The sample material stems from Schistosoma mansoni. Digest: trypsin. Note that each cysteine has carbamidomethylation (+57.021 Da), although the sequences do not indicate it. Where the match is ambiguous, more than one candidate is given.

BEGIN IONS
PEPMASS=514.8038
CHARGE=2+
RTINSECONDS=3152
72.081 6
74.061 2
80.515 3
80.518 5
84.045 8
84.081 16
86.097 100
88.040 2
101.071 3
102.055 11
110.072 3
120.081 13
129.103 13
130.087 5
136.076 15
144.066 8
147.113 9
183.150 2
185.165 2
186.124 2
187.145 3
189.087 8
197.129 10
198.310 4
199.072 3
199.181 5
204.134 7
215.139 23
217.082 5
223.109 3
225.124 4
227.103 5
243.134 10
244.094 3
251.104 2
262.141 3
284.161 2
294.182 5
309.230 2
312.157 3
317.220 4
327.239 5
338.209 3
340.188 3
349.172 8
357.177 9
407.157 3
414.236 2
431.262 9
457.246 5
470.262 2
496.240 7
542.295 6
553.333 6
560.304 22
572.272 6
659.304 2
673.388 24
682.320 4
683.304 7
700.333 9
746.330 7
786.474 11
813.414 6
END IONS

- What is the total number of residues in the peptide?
  A total of 9 residues.

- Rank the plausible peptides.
  #1 ELLLENLGK - 0.99

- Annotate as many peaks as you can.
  {"y1": 147.113, "y2": 204.134, "y3": 317.220, "y4": 431.262, "y5": 560.304, "y6": 673.388, "y7": 786.474, "b2": 243.134, "y1-H2O": 129.103, "y1-NH3": 130.087, "y2-H2O": 186.124, "y4-NH3": 414.236, "y5-H2O": 542.295, "b2-H2O": 225.124, "b3-H2O": 338.209, "a1": 102.055, "a2": 215.139, "int EN": 244.094, "int LEN": 357.177, "int LLEN": 470.262, "imm. E-H2O": 84.045, "imm. K-NH3": 84.081, "imm. L/I": 86.097}
Probably mixed in: DTIQDYFK, charge 2, m/z 515.25; its peaks: b2 217.082, y2 294.182, y3 457.246, y4 572.272, y5 700.333, y6 813.414